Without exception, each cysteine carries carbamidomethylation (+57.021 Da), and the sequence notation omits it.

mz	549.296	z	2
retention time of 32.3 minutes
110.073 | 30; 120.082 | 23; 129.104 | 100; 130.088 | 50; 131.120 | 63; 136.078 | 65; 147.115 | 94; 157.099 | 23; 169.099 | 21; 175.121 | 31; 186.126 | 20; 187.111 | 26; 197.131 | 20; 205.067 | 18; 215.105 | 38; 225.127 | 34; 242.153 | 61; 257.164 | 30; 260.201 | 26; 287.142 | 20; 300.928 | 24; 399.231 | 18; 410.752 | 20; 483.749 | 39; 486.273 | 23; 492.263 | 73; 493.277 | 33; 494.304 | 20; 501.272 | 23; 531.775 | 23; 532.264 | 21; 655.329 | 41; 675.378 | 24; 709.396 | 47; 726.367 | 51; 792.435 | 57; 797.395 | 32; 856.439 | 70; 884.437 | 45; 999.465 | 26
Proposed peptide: LQM[+15.9949]SQAYLK, confident
Chemical formula: C48H80N12O15S
Bonds covered: 5 of 8
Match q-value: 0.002
What each peak is: 147.115 y1; 260.201 y2; 494.304 y4; 709.396 y6; 856.439 y7; 242.153 b2; 129.104 y1-18; 130.088 y1-17; 792.435 y7-64; 483.749 y8-18^2; 225.127 b2-17; 136.078 imm(Y)
Another precursor seems to contribute: VDSAAYPGYR (2+, m/z 549.77): 175.121 y1; 215.105 b2; 492.263 y4; 655.329 y5; 726.367 y6; 884.437 y8; 999.465 y9

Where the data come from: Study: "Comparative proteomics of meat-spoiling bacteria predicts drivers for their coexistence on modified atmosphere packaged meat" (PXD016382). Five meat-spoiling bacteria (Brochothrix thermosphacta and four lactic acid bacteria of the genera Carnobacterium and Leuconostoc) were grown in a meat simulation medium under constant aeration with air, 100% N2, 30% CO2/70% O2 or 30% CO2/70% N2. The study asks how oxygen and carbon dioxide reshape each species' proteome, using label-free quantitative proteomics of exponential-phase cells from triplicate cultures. Sample conditions: material: bacterial cells; medium: meat simulation medium; time: exponential growth phase. Protease for the digest: trypsin. How were the spectra acquired? On Q Exactive HF-X, using HCD.